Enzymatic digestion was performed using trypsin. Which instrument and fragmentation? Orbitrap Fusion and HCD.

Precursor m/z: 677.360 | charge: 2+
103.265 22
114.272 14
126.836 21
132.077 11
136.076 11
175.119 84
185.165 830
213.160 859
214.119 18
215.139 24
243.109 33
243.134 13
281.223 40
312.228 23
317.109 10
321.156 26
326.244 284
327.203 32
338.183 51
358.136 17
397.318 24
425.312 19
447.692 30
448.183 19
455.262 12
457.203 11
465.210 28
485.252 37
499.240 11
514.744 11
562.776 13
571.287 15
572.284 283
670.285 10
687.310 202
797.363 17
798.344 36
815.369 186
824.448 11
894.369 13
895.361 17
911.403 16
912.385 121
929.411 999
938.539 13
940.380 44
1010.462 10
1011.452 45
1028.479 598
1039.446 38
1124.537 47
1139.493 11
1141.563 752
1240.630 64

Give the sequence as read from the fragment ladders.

Precursor neutral mass is 1352.705 Da (m/z 677.360, charge state 2+).

y series, C-terminal end first, starting from the mass of water plus a proton (19.018):
y1 175.119: +156.101 = R
y2 338.183: +163.064 = Y
y3 485.252: +147.069 = F
y4 572.284: +87.032 = S
y5 687.310: +115.026 = D
y6 815.369: +128.059 = Q
y7 929.411: +114.042 = N
y8 1028.479: +99.068 = V
y9 1141.563: +113.084 = L/I
y10 1240.630: +99.067 = V
From the last y ion to the intact peptide (MH+): 113.08 = L/I

The b ladder begins at 1.007 (a proton) and is read from the N-terminus:
b2 213.160: +212.153 = perhaps L/I + V (order unknown)
b3 326.244: +113.084 = L/I
b4 425.312: +99.068 = V

The spectrum matches IVLVNQDSFYR, whose calculated mass is 1352.709 Da. Note that the steps do not separate L from I.

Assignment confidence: high, 99%
Fragment matches:
175.119	y1
338.183	y2
485.252	y3
572.284	y4
687.310	y5
815.369	y6
929.411	y7
465.210	y7^2+
1028.479	y8
514.744	y8^2+
1141.563	y9
571.287	y9^2+
1240.630	y10
213.160	b2
326.244	b3
425.312	b4
321.156	y2-NH3
670.285	y5-NH3
797.363	y6-H2O
798.344	y6-NH3
911.403	y7-H2O
912.385	y7-NH3
1010.462	y8-H2O
1011.452	y8-NH3
1124.537	y9-NH3
562.776	y9-NH3^2+
185.165	a2
397.318	a4
214.119	int. VN
243.109	int. NQ
312.228	int. VLV
327.203	int. LVN
358.136	int. NQD
455.262	int. LVNQ
457.203	int. VNQD
136.076	immonium Y